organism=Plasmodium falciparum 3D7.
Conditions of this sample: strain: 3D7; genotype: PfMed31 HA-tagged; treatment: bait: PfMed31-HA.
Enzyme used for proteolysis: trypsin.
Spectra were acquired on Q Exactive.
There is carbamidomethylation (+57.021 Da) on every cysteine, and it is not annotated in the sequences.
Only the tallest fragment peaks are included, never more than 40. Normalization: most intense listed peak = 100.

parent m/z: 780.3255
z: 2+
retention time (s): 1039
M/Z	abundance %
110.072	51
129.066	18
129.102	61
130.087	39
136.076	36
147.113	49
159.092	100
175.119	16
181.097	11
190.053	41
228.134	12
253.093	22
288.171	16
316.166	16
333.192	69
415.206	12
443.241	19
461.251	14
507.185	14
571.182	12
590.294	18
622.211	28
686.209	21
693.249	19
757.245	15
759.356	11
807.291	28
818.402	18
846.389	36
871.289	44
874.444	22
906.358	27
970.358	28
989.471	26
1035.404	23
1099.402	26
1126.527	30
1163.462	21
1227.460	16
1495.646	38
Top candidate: (ac)-M(ox)EDHDANVEQWK
Posterior probability: 0.99
Not ruled out: none found
Explained intensity: 80% | Bond coverage: 10 of 11 | Protein match: Eukaryotic peptide chain release factor subunit 1 (PF3D7_0212300, O96203) | Position in protein: 1-12 | Protein's organism: Plasmodium falciparum | Order not fixed by the main ion series: E2-D3
Assigned peaks: 159.092 -> Imm-W, 333.192 -> y2, 129.102 -> y1-H2O, 110.072 -> Imm-H, 147.113 -> y1, 871.289 -> b7, 190.053 -> b1, 130.087 -> y1-NH3, 1126.527 -> y9, 970.358 -> b8, 622.211 -> b5-CH4SO, 807.291 -> b7-CH4SO, 906.358 -> b8-CH4SO, 989.471 -> y8, 1099.402 -> b9, 1035.404 -> b9-CH4SO, 253.093 -> internal DH, 874.444 -> y7, 1163.462 -> b10-CH4SO, 686.209 -> b5, 443.241 -> y3-H2O, 693.249 -> b6-CH4SO, 590.294 -> y4, 316.166 -> y2-NH3, 1227.460 -> b10, 757.245 -> b6, 507.185 -> b4-CH4SO, 461.251 -> y3, 571.182 -> b4